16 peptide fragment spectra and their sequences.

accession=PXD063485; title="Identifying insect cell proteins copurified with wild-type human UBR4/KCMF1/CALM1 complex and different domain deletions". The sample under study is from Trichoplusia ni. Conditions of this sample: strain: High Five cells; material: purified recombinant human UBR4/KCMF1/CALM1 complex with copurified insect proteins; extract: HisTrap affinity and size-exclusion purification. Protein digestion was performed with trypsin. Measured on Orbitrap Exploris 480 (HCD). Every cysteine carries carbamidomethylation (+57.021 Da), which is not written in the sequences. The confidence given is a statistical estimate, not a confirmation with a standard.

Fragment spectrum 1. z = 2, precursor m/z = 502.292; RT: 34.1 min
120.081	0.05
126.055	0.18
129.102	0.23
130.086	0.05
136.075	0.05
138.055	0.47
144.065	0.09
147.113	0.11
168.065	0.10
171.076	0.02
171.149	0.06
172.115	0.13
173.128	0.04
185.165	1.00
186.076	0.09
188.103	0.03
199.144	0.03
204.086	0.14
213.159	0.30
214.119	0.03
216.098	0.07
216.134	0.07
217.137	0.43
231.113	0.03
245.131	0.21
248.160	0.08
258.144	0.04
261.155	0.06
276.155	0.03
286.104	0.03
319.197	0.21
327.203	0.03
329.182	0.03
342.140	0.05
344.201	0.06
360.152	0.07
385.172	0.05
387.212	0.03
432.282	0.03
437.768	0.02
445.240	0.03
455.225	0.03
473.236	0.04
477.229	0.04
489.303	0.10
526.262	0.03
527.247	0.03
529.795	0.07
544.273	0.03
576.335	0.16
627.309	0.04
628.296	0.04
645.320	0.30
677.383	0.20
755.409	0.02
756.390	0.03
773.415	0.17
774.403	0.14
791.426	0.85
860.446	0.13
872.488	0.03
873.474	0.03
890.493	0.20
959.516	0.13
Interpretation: IVNTSGIATK, 99%
Assignments:
129.102,y1-H2O
130.086,y1-NH3
147.113,y1
185.165,a2
188.103,NT-CO internal
213.159,b2
214.119,VN internal
216.098,NT internal
248.160,y2
258.144,SGI internal
319.197,y3
327.203,b3
329.182,SGIA internal
360.152,NTSG internal
387.212,y8-H2O++
432.282,y4
489.303,y5
576.335,y6
677.383,y7
773.415,y8-H2O
774.403,y8-NH3
791.426,y8
872.488,y9-H2O
873.474,y9-NH3
890.493,y9

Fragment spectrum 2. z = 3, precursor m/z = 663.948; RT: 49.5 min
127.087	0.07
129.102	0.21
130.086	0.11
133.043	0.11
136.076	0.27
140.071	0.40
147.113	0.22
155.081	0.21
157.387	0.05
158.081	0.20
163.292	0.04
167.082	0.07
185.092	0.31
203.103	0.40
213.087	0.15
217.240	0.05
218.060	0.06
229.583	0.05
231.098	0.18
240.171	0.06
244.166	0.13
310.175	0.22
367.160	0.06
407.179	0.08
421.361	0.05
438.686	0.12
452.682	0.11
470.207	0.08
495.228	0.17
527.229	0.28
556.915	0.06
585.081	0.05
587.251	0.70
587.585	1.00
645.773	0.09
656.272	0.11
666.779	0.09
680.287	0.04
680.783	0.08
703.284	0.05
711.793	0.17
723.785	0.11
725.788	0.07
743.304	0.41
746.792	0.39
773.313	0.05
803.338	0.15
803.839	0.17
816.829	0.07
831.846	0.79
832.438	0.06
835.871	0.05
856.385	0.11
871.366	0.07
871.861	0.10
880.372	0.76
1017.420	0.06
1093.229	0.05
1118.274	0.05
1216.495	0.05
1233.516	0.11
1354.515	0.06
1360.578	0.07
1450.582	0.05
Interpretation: ETPGLCRCCLSEGCYK, 99%
Assignments:
127.087,PG-CO internal
129.102,y1-H2O
130.086,y1-NH3
133.043,Imm-C(cam)
136.076,Imm-Y
147.113,y1
155.081,PG internal
203.103,a2
213.087,b2-H2O
218.060,GC internal
231.098,b2
310.175,y2
367.160,b4-H2O
470.207,y3
527.229,y4
587.251,y14+++
587.585,y14+++ iso1
656.272,y5
666.779,y10++
743.304,y6
746.792,y11++
803.338,y12++
803.839,y12++ iso1
831.846,y13++
856.385,y7
871.366,y14-H2O++
871.861,y14-NH3++
880.372,y14++

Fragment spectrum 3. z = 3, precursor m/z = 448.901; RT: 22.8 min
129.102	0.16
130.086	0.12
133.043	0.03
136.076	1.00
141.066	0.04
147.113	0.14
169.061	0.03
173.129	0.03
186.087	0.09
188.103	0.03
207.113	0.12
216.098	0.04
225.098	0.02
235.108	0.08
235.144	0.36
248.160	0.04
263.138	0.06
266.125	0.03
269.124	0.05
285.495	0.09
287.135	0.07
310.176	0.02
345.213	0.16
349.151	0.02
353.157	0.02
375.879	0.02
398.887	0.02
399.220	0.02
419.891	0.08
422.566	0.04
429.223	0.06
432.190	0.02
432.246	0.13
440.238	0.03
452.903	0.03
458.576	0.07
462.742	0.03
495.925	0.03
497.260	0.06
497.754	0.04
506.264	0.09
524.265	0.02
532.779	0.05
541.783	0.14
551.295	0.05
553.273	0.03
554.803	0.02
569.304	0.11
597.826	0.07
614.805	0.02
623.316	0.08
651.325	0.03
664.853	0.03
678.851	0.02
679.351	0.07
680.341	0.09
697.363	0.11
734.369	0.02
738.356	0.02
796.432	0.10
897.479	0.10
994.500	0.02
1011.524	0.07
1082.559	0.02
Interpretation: VYANTVQHSPTK, 99%
Assignments:
129.102,y1-H2O
130.086,y1-NH3
136.076,Imm-Y
147.113,y1
186.087,AN internal
188.103,NT-CO internal
207.113,YA-CO internal
216.098,NT internal
225.098,HS internal
235.108,YA internal
235.144,a2
248.160,y2
263.138,b2
266.125,QH internal
269.124,ANT-H2O internal
287.135,ANT internal
345.213,y3
349.151,YAN internal
353.157,QHS internal
432.246,y4
440.238,y8-H2O++
497.260,y9-H2O++
497.754,y9-NH3++
506.264,y9++
532.779,y10-H2O++
541.783,y10++
551.295,y5-H2O
569.304,y5
614.805,y11-NH3++
623.316,y11++
679.351,y6-H2O
680.341,y6-NH3
697.363,y6
796.432,y7
897.479,y8
994.500,y9-NH3
1011.524,y9
1082.559,y10

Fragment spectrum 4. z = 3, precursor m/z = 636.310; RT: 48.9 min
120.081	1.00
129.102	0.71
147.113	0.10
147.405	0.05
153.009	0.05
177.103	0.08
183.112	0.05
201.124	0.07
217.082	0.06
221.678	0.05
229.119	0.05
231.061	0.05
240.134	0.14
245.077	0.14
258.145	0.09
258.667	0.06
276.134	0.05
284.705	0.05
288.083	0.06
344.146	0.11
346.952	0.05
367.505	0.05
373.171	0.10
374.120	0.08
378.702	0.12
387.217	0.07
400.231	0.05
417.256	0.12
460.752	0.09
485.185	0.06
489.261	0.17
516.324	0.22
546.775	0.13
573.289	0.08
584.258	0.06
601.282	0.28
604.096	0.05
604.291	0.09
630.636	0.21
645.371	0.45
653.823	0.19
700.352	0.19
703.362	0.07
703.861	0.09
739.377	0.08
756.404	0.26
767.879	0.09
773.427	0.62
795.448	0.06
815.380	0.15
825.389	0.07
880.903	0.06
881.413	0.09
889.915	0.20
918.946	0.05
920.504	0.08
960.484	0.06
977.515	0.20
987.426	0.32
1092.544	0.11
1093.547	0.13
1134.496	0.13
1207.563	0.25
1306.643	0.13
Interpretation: KEDEVVDDGFQEVRNK, 99%
Assignments:
120.081,Imm-F
129.102,y1-H2O
147.113,y1
201.124,EV-CO internal
217.082,ED-CO internal
229.119,EV internal
231.061,DD internal
240.134,b2-H2O
245.077,ED internal
258.145,b2
258.667,y4++
276.134,FQ internal
288.083,DDG internal
344.146,DEV internal
373.171,b3
374.120,EDE internal
378.702,y6-NH3++
387.217,y6++
400.231,y3-NH3
417.256,y3
460.752,y7++
485.185,b4-NH3
489.261,y8++
516.324,y4
546.775,y9++
573.289,a5
584.258,b5-NH3
601.282,b5
604.291,y10++
630.636,prec-NH3+++
645.371,y5
653.823,y11++
700.352,b6
703.362,y12++
703.861,y12++ iso1
756.404,y6-NH3
767.879,y13++
773.427,y6
815.380,b7
825.389,y14++
880.903,b15++
889.915,y15++
920.504,y7
960.484,y8-NH3
977.515,y8
987.426,b9
1092.544,y9
1093.547,y9 iso1
1134.496,b10
1207.563,y10
1306.643,y11

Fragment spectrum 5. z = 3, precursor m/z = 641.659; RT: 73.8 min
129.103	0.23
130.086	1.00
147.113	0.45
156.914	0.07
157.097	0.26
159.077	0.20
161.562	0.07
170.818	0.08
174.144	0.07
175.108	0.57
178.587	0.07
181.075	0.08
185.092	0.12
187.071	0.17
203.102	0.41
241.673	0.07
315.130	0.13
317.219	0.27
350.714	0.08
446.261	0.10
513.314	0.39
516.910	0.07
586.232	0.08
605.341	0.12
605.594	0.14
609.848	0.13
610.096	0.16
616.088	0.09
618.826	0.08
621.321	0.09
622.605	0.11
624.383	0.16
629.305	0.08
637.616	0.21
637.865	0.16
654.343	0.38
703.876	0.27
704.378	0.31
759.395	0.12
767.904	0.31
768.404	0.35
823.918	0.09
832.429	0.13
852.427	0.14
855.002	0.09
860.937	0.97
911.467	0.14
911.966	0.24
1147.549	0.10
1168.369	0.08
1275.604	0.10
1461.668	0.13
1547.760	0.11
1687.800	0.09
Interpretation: TTGEQVAARWTFEEGIK, 99%
Assignments:
129.103,y1-H2O
130.086,y1-NH3
147.113,y1
159.077,TG internal
175.108,a2
185.092,b2-H2O
187.071,GE internal
203.102,b2
315.130,GEQ internal
317.219,y3
446.261,y4
618.826,y10++
654.343,y11++
703.876,y12++
704.378,y12++ iso1
759.395,y13-NH3++
767.904,y13++
768.404,y13++ iso1
823.918,y14-NH3++
832.429,y14++
852.427,y15-NH3++
860.937,y15++
911.467,y16++
911.966,y16++ iso1

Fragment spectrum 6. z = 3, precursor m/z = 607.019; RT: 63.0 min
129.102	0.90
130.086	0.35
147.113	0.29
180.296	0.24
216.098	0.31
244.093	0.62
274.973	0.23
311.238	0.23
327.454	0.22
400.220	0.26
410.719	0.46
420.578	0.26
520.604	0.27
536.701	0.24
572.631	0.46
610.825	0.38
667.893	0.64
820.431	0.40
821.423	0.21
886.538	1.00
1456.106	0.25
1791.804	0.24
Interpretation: NELKPTHITANIVQIK, 90%
Assignments:
129.102,y1-H2O
130.086,y1-NH3
147.113,y1
216.098,a2
244.093,b2
400.220,ITAN internal
410.719,b7++
667.893,y12++
820.431,b7
886.538,y8

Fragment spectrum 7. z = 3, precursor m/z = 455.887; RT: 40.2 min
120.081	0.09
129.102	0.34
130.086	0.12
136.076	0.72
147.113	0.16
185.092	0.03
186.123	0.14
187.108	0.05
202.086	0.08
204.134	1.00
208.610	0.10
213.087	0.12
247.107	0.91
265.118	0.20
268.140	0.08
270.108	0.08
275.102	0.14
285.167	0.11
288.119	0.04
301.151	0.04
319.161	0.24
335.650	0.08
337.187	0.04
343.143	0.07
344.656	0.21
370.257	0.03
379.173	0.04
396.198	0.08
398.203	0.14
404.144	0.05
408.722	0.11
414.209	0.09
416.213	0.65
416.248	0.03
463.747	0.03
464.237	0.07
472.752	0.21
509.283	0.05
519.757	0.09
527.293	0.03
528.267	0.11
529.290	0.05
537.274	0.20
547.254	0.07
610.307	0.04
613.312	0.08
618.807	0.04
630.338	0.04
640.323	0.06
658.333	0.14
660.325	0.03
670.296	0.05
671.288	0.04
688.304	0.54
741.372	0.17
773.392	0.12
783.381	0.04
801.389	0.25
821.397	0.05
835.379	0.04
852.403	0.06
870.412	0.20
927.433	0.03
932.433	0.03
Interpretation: EYEQRLMPDGK, 99%
Assignments:
129.102,y1-H2O
130.086,y1-NH3
136.076,Imm-Y
147.113,y1
185.092,PD-CO internal
186.123,y2-H2O
187.108,y2-NH3
204.134,y2
208.610,y4++
213.087,PD internal
265.118,a2
270.108,PDG internal
275.102,b2-H2O
285.167,QR internal
301.151,y3-H2O
319.161,y3
344.656,b5-H2O++
396.198,EQR-H2O internal
398.203,y4-H2O
404.144,b3-H2O
408.722,y7++
414.209,EQR internal
416.213,y4
463.747,y8-H2O++
464.237,y8-NH3++
472.752,y8++
527.293,EQRL internal
528.267,y9-H2O++
529.290,QRLM internal
537.274,y9++
547.254,y5
618.807,y10++
688.304,b5-H2O
801.389,b6-H2O
932.433,b7-H2O

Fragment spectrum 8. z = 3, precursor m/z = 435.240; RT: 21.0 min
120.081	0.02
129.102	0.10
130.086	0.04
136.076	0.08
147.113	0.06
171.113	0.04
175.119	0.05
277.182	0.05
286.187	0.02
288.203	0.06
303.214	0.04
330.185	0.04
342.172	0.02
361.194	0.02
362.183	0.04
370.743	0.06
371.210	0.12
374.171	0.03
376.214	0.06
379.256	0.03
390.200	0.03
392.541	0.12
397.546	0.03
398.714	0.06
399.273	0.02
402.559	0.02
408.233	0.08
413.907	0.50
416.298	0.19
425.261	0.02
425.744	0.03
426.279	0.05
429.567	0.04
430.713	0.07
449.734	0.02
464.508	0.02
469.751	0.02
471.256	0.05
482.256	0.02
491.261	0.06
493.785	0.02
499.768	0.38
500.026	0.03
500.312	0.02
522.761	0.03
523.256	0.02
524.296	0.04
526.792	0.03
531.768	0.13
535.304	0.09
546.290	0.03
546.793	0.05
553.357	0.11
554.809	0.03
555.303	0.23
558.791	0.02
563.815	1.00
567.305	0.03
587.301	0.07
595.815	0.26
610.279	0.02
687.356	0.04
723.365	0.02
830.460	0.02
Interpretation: LGM[+15.9949]RNYHLRK, 99%
Assignments:
129.102,y1-H2O
130.086,y1-NH3
136.076,Imm-Y
147.113,y1
171.113,b2
277.182,y4++
286.187,y2-NH3
303.214,y2
397.546,y9+++
399.273,y3-NH3
413.907,prec-CH4SO+++
416.298,y3
429.567,prec-NH3+++
493.785,y7++
524.296,b5-CH4SO
535.304,y8-CH4SO++
553.357,y4
558.791,y8-NH3++
563.815,y9-CH4SO++
567.305,y8++
587.301,y9-NH3++
595.815,y9++
687.356,b6-CH4SO
830.460,y6

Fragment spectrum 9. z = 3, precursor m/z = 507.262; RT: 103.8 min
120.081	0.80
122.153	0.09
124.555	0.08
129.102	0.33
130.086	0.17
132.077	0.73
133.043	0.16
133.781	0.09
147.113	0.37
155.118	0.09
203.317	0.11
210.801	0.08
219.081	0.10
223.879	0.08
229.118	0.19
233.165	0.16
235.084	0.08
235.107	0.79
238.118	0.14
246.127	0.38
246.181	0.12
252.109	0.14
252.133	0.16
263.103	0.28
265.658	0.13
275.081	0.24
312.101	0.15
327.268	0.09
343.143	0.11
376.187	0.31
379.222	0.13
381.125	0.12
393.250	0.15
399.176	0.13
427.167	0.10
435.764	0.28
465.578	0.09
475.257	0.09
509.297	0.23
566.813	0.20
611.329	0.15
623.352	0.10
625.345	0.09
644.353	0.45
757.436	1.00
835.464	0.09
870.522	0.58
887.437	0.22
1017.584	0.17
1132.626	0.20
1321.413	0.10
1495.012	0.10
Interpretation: NCIDFLLNHFVK, 99%
Assignments:
120.081,Imm-F
129.102,y1-H2O
130.086,y1-NH3
133.043,Imm-C(cam)
147.113,y1
229.118,ID internal
235.107,DF-CO internal
246.181,y2
252.109,NH internal
263.103,DF internal
265.658,y4++
275.081,b2
376.187,IDF internal
379.222,y6++
393.250,y3
399.176,NHF internal
435.764,y7++
509.297,y8++
566.813,y9++
623.352,y10++
644.353,y5
757.436,y6
870.522,y7
1017.584,y8
1132.626,y9

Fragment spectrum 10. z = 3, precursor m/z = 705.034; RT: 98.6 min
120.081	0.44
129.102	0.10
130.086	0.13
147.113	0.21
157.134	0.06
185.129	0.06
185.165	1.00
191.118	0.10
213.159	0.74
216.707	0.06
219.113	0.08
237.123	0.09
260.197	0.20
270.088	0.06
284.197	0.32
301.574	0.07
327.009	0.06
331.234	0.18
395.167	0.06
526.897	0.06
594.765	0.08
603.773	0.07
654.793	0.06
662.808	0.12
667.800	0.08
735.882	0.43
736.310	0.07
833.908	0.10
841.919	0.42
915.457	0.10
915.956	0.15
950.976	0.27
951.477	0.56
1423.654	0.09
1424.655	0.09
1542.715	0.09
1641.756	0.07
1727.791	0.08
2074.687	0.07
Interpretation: VLAFPDTRVFQCNSFAIK, 90%
Assignments:
120.081,Imm-F
129.102,y1-H2O
130.086,y1-NH3
147.113,y1
157.134,LA-CO internal
185.129,LA internal
185.165,a2
191.118,AF-CO internal
213.159,b2
219.113,AF internal
260.197,y2
284.197,b3
331.234,y3
735.882,y12++
841.919,y14++
915.457,y15++
915.956,y15++ iso1
950.976,y16++
951.477,y16++ iso1

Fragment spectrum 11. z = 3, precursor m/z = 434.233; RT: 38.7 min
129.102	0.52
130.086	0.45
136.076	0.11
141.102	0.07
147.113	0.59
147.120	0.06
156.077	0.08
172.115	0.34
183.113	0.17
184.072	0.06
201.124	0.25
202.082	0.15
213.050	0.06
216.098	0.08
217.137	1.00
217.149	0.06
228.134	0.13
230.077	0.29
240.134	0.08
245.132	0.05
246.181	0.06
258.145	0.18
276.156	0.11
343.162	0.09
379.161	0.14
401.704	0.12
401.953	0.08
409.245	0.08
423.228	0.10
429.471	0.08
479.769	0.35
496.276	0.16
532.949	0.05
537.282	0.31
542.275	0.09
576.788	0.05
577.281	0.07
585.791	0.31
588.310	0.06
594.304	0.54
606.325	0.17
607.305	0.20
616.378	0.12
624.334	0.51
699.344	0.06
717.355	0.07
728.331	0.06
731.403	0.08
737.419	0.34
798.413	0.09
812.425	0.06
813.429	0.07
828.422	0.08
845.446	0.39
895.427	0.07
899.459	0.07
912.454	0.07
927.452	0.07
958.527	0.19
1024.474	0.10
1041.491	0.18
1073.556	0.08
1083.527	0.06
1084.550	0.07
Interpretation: INDLNDRLAEK, 99%
Assignments:
129.102,y1-H2O
130.086,y1-NH3
147.113,y1
228.134,b2
258.145,y2-H2O
276.156,y2
343.162,b3
423.228,y7++
479.769,y8++
537.282,y9++
585.791,y10-NH3++
594.304,y10++
616.378,y5
731.403,y6
828.422,y7-NH3
845.446,y7
958.527,y8
1073.556,y9

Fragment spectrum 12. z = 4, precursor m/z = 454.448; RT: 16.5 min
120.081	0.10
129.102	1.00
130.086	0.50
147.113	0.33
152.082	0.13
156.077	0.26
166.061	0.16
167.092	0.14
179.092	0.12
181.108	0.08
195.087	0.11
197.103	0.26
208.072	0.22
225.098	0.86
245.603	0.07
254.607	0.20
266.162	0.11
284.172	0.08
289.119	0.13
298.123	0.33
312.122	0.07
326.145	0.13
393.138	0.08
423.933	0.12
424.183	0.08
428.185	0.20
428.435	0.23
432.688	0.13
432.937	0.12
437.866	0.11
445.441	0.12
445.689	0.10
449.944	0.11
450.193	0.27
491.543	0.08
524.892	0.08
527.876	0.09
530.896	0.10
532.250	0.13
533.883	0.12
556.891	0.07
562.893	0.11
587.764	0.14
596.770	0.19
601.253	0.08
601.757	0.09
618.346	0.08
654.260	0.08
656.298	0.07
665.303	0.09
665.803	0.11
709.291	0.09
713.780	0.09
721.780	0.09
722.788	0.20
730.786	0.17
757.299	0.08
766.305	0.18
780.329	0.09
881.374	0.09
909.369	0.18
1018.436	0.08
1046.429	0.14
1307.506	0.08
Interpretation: SHTCHECNRMFAHK, 99%
Assignments:
120.081,Imm-F
129.102,y1-H2O
130.086,y1-NH3
147.113,y1
197.103,a2
225.098,b2
266.162,y2-H2O
284.172,y2
312.122,b5++
326.145,b3
432.688,y13++++
432.937,y13++++ iso1
449.944,prec-H2O++++
450.193,prec-NH3++++
530.896,y12+++
532.250,y8++
556.891,b13+++
587.764,y9-H2O++
596.770,y9++
656.298,y10-H2O++
665.303,y10++
665.803,y10++ iso1
721.780,b11-H2O++
730.786,b11++
757.299,b12-H2O++
766.305,b12++

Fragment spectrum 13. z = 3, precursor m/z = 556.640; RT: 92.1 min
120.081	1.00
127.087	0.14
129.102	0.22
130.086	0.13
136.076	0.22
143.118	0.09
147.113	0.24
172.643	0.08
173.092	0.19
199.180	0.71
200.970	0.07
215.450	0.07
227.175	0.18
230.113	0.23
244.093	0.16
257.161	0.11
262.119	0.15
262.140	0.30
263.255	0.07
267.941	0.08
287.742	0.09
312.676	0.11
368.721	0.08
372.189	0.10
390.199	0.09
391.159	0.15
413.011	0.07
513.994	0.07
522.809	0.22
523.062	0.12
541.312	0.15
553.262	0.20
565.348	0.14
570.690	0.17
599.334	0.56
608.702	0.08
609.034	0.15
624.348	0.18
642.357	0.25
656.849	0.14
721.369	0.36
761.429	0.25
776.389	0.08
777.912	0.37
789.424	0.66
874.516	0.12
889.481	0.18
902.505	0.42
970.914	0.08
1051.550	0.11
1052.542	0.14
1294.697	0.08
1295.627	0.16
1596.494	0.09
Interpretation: LLEDLRVYLYQDK, 99%
Assignments:
129.102,y1-H2O
130.086,y1-NH3
136.076,Imm-Y
147.113,y1
199.180,a2
227.175,b2
262.140,y2
372.189,y3-H2O
390.199,y3
553.262,y4
599.334,y9++
656.849,y10++
721.369,y11++
777.912,y12++

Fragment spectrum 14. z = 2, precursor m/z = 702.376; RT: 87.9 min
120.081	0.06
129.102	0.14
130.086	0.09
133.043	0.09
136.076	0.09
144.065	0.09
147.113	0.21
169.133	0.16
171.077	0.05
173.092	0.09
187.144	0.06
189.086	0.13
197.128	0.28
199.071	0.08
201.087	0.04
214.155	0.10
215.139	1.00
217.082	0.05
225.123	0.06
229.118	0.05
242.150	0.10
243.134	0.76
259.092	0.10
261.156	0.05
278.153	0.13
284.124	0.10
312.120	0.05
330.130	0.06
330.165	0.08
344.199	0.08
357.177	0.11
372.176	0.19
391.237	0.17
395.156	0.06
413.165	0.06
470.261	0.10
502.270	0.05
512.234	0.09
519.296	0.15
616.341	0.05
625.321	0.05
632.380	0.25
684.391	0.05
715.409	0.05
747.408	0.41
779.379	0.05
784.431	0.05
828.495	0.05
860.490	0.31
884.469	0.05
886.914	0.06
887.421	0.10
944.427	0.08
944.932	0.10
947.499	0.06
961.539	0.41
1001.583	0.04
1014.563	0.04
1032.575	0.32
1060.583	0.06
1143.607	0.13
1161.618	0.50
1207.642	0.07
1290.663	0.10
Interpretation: LEEATLDLQLMK, 99%
Assignments:
129.102,y1-H2O
130.086,y1-NH3
147.113,y1
173.092,AT internal
201.087,EA internal
214.155,LQ-CO internal
215.139,a2
225.123,b2-H2O
229.118,LD internal
242.150,LQ internal
243.134,b2
259.092,EE internal
278.153,y2
312.120,EEA-H2O internal
330.130,EEA internal
330.165,TLD internal
357.177,DLQ internal
372.176,b3
391.237,y3
470.261,LDLQ internal
502.270,y4-NH3
519.296,y4
632.380,y5
747.408,y6
860.490,y7
961.539,y8
1014.563,y9-H2O
1032.575,y9
1143.607,y10-H2O
1161.618,y10
1290.663,y11

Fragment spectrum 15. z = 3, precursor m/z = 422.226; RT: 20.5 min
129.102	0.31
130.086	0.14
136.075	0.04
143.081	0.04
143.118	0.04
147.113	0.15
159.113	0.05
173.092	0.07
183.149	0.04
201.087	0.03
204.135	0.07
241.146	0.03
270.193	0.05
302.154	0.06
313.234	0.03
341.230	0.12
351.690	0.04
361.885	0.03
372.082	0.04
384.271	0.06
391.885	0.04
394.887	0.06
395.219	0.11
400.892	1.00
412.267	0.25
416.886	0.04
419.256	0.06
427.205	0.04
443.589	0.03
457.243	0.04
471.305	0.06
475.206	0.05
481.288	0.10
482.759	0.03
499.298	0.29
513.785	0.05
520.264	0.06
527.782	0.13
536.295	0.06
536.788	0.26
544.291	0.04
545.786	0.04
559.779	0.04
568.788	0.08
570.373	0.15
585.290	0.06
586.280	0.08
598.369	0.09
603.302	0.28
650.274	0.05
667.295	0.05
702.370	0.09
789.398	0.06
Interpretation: RLAASVM[+15.9949]RCGK, 99%
Assignments:
129.102,y1-H2O
130.086,y1-NH3
147.113,y1
204.135,y2
241.146,b5-H2O++
270.193,b2
313.234,a3
341.230,b3
384.271,a4
400.892,prec-CH4SO+++
412.267,b4
427.205,y7++
471.305,a5
481.288,b5-H2O
499.298,b5
520.264,y4
559.779,b10++
570.373,a6
598.369,b6
603.302,y5-CH4SO
650.274,y5-NH3
667.295,y5
702.370,y6-CH4SO
789.398,y7-CH4SO

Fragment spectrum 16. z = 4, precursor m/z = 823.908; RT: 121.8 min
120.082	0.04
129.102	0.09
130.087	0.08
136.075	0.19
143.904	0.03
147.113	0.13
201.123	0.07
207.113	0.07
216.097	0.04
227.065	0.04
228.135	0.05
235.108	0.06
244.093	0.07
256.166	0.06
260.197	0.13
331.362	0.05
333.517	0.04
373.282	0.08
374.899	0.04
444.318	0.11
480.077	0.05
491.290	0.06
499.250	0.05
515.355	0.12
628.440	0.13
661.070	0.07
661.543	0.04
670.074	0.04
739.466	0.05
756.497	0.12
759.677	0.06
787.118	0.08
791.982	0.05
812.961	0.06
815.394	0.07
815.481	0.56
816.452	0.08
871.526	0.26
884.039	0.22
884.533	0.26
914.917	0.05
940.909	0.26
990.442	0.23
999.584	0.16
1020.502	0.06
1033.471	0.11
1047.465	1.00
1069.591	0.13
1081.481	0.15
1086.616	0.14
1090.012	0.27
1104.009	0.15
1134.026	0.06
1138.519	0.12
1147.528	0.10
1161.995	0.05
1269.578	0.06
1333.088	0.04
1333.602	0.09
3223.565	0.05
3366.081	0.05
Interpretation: YAELRAMMDYMYRGEVNISQDQLAALLK, 99%
Assignments:
129.102,y1-H2O
130.087,y1-NH3
136.075,Imm-Y
147.113,y1
201.123,IS internal
207.113,a2
216.097,SQ internal
228.135,NI internal
235.108,b2
244.093,QD internal
256.166,LAA internal
260.197,y2
373.282,y3
444.318,y4
491.290,y9-H2O++
515.355,y5
628.440,y6
739.466,y7-NH3
756.497,y7
871.526,y8
940.909,b15++
990.442,b16++
999.584,y9
1047.465,b17++
1069.591,y10-NH3
1081.481,b9
1086.616,y10
1104.009,b18++
1138.519,b19-H2O++
1147.528,b19++
1333.088,b22++